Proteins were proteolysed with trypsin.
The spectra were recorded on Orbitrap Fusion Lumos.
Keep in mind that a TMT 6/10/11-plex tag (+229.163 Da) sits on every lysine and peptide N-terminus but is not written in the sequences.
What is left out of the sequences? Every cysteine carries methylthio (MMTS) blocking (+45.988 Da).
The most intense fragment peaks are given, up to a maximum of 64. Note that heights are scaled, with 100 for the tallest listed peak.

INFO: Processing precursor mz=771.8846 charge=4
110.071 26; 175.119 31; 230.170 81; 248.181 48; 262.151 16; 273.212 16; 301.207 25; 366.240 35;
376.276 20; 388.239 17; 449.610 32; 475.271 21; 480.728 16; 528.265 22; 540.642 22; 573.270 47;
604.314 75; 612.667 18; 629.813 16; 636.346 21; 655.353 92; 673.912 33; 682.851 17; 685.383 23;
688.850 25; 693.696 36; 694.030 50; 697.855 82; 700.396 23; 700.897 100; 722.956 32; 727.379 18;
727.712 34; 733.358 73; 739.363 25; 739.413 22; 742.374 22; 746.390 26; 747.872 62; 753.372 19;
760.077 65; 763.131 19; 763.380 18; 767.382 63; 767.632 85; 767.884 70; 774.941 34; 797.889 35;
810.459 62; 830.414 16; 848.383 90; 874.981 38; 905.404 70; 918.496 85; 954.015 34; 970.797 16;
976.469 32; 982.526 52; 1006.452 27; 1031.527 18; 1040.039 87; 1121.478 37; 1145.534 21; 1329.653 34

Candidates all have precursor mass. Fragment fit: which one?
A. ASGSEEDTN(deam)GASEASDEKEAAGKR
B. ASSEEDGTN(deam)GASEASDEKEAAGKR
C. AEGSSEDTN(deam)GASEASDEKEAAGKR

Choice B (ASSEEDGTN(deam)GASEASDEKEAAGKR). The b and y ion matches total 23 for A, 28 for B and 22 for C.

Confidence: fairly high
Ions assigned: 175.119 y(1); 230.170 cleaved tag; 273.212 a(1); 301.207 b(1); 366.240 y(5)^2; 388.239 b(2); 449.610 y(8)^3; 475.271 b(3); 540.642 y(11)^3; 604.314 b(4); 612.667 y(13)^3; 636.346 y(14)^3; 655.353 y(15)^3; 673.912 y(8)^2; 693.696 y(16)^3; 694.030 y(16)^3 M+1; 727.379 y(17)^3; 727.712 y(17)^3 M+1; 733.358 b(5); 746.390 y(18)^3; 767.382 p-H2O^4; 767.632 p-NH3^4; 767.884 p-NH3^4 M+1; 774.941 y(10)^2; 810.459 y(11)^2; 848.383 b(6); 874.981 y(12)^2; 905.404 b(7); 918.496 y(13)^2; 954.015 y(14)^2; 970.797 b(23)^3; 982.526 y(15)^2; 1006.452 b(8); 1031.527 y(16)-NH3^2; 1040.039 y(16)^2; 1121.478 b(9)